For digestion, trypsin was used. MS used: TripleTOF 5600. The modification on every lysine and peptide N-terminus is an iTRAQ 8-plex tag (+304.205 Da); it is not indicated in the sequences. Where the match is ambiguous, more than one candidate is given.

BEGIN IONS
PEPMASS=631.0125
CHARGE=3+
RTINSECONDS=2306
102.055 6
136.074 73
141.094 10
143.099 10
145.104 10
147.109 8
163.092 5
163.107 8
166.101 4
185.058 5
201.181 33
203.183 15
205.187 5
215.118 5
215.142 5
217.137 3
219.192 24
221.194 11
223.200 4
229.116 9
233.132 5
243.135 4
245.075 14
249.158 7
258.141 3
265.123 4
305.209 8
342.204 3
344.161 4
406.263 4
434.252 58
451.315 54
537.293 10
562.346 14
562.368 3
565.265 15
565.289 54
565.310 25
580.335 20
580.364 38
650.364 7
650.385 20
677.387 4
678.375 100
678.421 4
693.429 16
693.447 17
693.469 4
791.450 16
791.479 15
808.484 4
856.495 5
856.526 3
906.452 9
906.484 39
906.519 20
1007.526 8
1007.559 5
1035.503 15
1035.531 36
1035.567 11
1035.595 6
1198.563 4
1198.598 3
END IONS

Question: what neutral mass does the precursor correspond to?
The expression (m/z − 1.00728) × 3 evaluates to 1890.016 Da.

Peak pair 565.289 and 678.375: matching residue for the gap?
The gap equals 113.086 and corresponds to leucine or isoleucine (L/I), which has a residue mass of 113.084.

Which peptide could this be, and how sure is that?
  EMLIDEYLEK | 0.99

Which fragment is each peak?
y1 = 451.315 | y2 = 580.364 | y3 = 693.447 | y4 = 856.495 | b1 = 434.252 | b2 = 565.289 | b3 = 678.375 | b4 = 791.450 | b5 = 906.484 | b6 = 1035.531 | b7 = 1198.598 | y2-H2O = 562.346 | a1 = 406.263 | a2 = 537.293 | a3 = 650.385 | a6 = 1007.526 | internal ID = 229.116 | internal DE = 245.075 | Imm-E = 102.055 | Imm-Y = 136.074 | intact tag = 305.209

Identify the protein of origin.
Small ribosomal subunit protein uS3 (rps3, A0A097QTF2), residues 14 to 23.

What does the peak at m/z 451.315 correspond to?
At m/z 451.315 the ion is y1, which denotes the last residue (K), charge 1+.

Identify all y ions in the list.
y1, y2, y3 and y4.